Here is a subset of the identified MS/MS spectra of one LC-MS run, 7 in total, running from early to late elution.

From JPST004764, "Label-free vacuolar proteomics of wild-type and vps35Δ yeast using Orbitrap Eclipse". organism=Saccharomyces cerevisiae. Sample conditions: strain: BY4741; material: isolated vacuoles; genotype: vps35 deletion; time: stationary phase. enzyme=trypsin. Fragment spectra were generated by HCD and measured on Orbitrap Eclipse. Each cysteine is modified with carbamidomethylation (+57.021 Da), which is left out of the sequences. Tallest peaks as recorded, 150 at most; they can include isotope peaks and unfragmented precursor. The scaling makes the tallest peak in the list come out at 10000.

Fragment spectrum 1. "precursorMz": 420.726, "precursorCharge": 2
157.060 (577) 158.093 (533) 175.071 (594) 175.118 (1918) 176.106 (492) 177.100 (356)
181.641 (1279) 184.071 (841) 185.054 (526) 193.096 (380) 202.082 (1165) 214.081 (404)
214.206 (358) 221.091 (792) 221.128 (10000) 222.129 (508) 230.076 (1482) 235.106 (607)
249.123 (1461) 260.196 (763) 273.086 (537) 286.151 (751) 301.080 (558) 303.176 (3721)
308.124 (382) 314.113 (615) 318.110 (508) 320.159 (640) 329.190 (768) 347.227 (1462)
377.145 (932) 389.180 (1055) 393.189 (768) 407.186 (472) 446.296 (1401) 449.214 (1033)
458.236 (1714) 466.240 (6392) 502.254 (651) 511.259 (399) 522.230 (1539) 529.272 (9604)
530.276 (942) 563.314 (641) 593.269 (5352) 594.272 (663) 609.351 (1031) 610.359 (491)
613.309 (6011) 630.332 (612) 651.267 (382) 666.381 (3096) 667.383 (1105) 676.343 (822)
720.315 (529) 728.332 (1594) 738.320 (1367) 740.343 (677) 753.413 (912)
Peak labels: 260.196 [y2 +IK], 347.227 [y3 +S], 446.296 [y4 +V], 666.381 [y6 +GY], 753.413 [y7 +S], 175.071 [b2 +SS], 157.060 [b2-H2O], 214.081 [b3-H2O], 377.145 [b4-H2O], 667.383 [y6 M+1]
Candidate sequences:
1. SSGYVSIK [0.90]
Molecular formula: C37H61N9O13; Calculated monoisotopic mass: 839.4389 Da
Probable co-eluting peptide: NDFYGAR/2 at m/z 421.69, with 175.118 [y1], 230.076 [b2], 303.176 [y3], 466.240 [y4], 613.309 [y5], 728.332 [y6]

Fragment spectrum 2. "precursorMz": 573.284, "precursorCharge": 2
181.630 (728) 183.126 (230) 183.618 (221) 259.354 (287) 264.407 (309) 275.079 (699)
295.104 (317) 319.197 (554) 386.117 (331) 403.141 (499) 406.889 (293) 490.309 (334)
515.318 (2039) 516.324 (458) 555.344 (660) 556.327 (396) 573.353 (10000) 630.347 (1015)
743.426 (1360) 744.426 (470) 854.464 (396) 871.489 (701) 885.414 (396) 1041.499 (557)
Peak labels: 319.197 [y3 +TAK], 515.318 [y5 +PV], 630.347 [y6 +D], 743.426 [y7 +L], 871.489 [y8 +Q], 275.079 [b2 +NC], 403.141 [b3 +Q], 854.464 [y8-NH3], 386.117 [b3-NH3], 516.324 [y5 M+1], 744.426 [y7 M+1]
Candidate sequences:
1. NCQLDPVTAK [0.99]
Molecular formula: C47H80N14O17S; Calculated monoisotopic mass: 1144.5547 Da

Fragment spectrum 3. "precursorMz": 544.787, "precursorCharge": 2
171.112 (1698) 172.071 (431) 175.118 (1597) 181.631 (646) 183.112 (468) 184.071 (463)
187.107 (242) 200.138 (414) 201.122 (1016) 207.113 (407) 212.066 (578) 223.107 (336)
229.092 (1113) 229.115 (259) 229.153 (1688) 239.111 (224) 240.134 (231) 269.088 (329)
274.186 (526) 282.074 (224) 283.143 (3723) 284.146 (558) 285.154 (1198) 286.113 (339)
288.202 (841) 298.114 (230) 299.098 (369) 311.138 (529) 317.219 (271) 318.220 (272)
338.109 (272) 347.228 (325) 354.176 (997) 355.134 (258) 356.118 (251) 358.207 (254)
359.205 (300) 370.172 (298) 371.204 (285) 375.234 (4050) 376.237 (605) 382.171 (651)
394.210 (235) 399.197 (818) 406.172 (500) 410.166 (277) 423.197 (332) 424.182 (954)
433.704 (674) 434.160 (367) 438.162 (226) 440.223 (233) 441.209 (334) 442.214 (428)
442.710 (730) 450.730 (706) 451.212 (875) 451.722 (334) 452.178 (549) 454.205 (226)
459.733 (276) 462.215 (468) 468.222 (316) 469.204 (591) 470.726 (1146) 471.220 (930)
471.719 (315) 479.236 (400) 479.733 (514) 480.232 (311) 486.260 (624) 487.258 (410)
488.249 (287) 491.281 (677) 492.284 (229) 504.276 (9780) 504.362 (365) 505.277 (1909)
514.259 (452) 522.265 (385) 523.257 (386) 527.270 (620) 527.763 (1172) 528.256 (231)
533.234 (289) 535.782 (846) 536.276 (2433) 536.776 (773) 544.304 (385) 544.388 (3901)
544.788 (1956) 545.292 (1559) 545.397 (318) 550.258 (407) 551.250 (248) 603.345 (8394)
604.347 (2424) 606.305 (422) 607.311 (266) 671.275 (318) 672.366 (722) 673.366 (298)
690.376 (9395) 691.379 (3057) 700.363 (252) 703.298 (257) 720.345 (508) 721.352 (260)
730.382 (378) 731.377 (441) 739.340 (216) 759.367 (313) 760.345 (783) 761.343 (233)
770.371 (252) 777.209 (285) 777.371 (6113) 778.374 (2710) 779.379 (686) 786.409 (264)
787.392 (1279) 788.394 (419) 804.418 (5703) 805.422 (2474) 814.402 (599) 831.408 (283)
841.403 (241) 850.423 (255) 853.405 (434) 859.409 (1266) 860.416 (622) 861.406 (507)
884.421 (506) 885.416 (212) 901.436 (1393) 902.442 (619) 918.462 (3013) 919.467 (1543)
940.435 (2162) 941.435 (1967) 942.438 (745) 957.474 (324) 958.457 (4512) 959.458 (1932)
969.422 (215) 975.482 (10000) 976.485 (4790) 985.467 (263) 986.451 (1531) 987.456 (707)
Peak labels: 175.118 [y1 +R], 288.202 [y2 +L], 375.234 [y3 +S], 504.276 [y4 +E], 603.345 [y5 +V], 690.376 [y6 +S], 804.418 [y7 +N], 918.462 [y8 +N], 459.733 [y8++], 975.482 [y9 +G], 488.249 [y9++], 171.112 [b2 +LG], 285.154 [b3 +N], 399.197 [b4 +N], 358.207 [y3-NH3], 486.260 [y4-H2O], 672.366 [y6-H2O], 786.409 [y7-H2O], 787.392 [y7-NH3], 901.436 [y8-NH3], 450.730 [y8-H2O++], 957.474 [y9-H2O], 958.457 [y9-NH3], 479.236 [y9-H2O++], 479.733 [y9-NH3++], 382.171 [b4-NH3], 468.222 [b5-H2O], 469.204 [b5-NH3], 371.204 [a4], 535.782 [parent-H2O++], 536.276 [parent-NH3++], 544.788 [parent++], 172.071 [GN internal], 183.112 [SL-H2O internal], 187.107 [SV internal], 201.122 [SL internal], 229.092 [NN internal], 229.115 [VE internal], 286.113 [GNN internal], 376.237 [y3 M+1], 480.232 [y9-NH3++ M+1], 505.277 [y4 M+1], 536.776 [parent-NH3++ M+1], 545.292 [parent++ M+1], 604.347 [y5 M+1], 673.366 [y6-H2O M+1], 691.379 [y6 M+1], 788.394 [y7-NH3 M+1], 805.422 [y7 M+1], 902.442 [y8-NH3 M+1], 919.467 [y8 M+1], 959.458 [y9-NH3 M+1], 976.485 [y9 M+1]
Candidate sequences:
1. LGNNSVESLR [0.99]
Molecular formula: C44H77N15O17; Calculated monoisotopic mass: 1087.5622 Da
Probable co-eluting peptide: FYGNDGSSLK/2 at m/z 544.25, with 311.138 [b2], 347.228 [y3], 491.281 [y5], 606.305 [y6], 720.345 [y7], 777.371 [y8], 940.435 [y9]

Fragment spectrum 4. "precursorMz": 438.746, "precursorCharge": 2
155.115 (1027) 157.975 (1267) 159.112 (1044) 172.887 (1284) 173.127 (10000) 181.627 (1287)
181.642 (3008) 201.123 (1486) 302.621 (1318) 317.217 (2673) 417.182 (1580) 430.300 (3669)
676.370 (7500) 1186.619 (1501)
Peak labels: 317.217 [y3 +GLK], 430.300 [y4 +L], 676.370 [y6 +MD], 201.123 [b2 +TV], 173.127 [a2], 417.182 [MDLG internal]
Candidate sequences:
1. TVMDLGLK [0.90]
Molecular formula: C38H69N9O12S; Calculated monoisotopic mass: 875.4786 Da

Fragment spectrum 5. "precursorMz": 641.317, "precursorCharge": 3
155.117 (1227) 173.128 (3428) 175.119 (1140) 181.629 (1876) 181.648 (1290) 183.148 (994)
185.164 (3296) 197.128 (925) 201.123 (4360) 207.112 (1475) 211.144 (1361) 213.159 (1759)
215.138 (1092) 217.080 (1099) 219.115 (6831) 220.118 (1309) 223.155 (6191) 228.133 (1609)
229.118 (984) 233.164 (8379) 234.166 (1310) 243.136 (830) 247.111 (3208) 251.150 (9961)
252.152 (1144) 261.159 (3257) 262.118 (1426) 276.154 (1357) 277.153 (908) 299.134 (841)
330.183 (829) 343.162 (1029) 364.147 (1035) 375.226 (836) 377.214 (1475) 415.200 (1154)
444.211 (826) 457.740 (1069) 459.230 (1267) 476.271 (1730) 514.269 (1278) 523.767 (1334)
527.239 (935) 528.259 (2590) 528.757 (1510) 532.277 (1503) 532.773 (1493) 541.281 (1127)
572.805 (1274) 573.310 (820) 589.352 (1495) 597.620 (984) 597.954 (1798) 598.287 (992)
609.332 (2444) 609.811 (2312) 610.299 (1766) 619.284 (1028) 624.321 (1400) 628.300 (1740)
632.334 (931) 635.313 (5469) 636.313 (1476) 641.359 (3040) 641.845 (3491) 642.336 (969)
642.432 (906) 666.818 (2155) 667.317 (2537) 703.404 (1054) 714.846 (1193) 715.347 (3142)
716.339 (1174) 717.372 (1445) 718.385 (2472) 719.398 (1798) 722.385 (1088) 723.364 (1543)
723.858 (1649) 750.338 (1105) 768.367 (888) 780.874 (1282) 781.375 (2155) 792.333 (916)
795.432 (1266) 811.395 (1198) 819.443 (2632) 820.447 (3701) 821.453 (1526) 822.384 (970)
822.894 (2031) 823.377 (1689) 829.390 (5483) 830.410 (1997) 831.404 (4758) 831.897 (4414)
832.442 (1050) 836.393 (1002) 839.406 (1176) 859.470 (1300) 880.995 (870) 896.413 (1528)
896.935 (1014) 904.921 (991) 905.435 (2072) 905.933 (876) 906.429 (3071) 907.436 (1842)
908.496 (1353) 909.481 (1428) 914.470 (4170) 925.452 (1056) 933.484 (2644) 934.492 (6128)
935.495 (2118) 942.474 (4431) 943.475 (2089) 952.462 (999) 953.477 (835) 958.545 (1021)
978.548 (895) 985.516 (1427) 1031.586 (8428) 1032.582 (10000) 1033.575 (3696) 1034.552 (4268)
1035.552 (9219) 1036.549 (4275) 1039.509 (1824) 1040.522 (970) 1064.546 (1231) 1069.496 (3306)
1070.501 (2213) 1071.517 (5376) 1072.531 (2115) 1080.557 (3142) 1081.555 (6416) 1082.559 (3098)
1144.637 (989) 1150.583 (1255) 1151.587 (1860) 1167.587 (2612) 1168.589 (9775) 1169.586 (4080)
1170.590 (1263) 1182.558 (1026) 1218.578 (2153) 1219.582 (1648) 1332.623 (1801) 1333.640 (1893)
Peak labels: 175.119 [y1 +R], 377.214 [y3 +TT], 514.269 [y4 +H], 715.347 [y6 +SN], 829.390 [y7 +N], 415.200 [y7++], 942.474 [y8 +I], 1071.517 [y9 +E], 1218.578 [y10 +F], 1332.623 [y11 +N], 666.818 [y11++], 723.364 [y12++ +L], 780.874 [y13++ +D], 831.404 [y14++ +T], 904.921 [y15++ +F], 261.159 [b2 +IF], 610.299 [y5-H2O], 925.452 [y8-NH3], 714.846 [y12-NH3++], 822.384 [y14-H2O++], 896.413 [y15-NH3++], 233.164 [a2], 635.313 [parent-H2O+++], 343.162 [DLN internal], 444.211 [TDLN internal], 234.166 [a2 M+1], 667.317 [y11++ M+1], 781.375 [y13++ M+1], 943.475 [y8 M+1], 1219.582 [y10 M+1]
Candidate sequences:
1. IFTDLNFEINSNHTTR [0.99]
Molecular formula: C84H128N24O28; Calculated monoisotopic mass: 1920.9330 Da
Probable co-eluting peptide: ISFNTEISLEK/2 at m/z 640.84, with 201.123 [b2], 276.154 [y2], 476.271 [y4], 589.352 [y5], 819.443 [y7], 933.484 [y8], 1080.557 [y9], 1167.587 [y10]

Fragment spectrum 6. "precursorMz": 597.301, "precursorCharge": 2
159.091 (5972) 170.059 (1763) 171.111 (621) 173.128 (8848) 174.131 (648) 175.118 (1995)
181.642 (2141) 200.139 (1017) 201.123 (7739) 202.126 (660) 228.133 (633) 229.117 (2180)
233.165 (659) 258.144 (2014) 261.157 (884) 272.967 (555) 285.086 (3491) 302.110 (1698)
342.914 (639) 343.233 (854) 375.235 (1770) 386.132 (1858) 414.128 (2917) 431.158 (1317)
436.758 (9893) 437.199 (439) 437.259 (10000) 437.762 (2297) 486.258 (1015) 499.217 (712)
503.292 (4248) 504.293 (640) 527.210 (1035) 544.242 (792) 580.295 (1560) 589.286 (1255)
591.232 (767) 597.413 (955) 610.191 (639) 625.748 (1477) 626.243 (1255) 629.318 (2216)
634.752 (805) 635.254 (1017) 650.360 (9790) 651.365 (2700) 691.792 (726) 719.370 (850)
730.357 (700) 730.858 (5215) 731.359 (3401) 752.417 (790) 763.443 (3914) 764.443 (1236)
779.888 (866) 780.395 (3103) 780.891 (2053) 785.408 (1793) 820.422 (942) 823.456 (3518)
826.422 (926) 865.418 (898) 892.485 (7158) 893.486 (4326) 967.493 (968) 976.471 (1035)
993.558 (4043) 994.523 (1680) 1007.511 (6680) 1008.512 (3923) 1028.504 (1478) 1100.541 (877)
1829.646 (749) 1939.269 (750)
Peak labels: 175.118 [y1 +R], 375.235 [y3 +SL], 503.292 [y4 +Q], 650.360 [y5 +F], 763.443 [y6 +L], 892.485 [y7 +E], 1007.511 [y8 +D], 302.110 [b2 +WD], 431.158 [b3 +E], 544.242 [b4 +L], 159.091 [imm W], 504.293 [y4 M+1], 651.365 [y5 M+1], 764.443 [y6 M+1], 893.486 [y7 M+1], 1008.512 [y8 M+1]
Candidate sequences:
1. WDELFQSLR [0.99]
Molecular formula: C55H80N14O16; Calculated monoisotopic mass: 1192.5877 Da

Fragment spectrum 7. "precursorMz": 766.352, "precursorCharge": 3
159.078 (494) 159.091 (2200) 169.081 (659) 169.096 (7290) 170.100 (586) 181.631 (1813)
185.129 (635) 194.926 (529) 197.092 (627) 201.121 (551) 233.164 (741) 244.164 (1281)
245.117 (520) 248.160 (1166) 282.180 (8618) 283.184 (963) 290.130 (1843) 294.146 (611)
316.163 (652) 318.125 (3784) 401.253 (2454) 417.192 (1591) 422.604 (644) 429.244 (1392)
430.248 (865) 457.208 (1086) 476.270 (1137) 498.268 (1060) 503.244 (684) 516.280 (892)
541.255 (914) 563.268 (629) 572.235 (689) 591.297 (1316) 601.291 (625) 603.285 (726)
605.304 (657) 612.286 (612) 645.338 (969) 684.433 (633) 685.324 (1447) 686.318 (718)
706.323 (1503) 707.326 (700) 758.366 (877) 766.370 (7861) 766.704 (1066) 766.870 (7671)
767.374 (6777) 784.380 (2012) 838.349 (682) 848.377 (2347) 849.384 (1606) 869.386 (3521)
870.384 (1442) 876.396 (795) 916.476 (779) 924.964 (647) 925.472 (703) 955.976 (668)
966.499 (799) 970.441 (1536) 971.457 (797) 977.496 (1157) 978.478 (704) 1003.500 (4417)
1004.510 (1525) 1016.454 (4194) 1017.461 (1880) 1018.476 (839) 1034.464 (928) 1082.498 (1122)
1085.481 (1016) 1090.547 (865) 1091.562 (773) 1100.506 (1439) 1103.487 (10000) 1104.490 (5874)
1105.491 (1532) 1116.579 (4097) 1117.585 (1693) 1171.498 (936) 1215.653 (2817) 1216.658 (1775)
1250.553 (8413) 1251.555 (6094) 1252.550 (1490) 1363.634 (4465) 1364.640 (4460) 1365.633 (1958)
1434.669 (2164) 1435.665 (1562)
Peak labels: 294.146 [y2 +M(+15.99)K], 457.208 [y3 +Y], 572.235 [y4 +D], 685.324 [y5 +L], 848.377 [y6 +Y], 1034.464 [y7 +W], 1100.506 [b10], 784.380 [y6-CH4SO], 1016.454 [y7-H2O], 1082.498 [b10-H2O], 159.091 [imm W], 849.384 [y6 M+1], 1017.461 [y7-H2O M+1]
Candidate sequences:
1. ENSANLKDDIYWYLDYM(+15.99)K [0.90]
Molecular formula: C104H149N23O34S; Calculated monoisotopic mass: 2296.0358 Da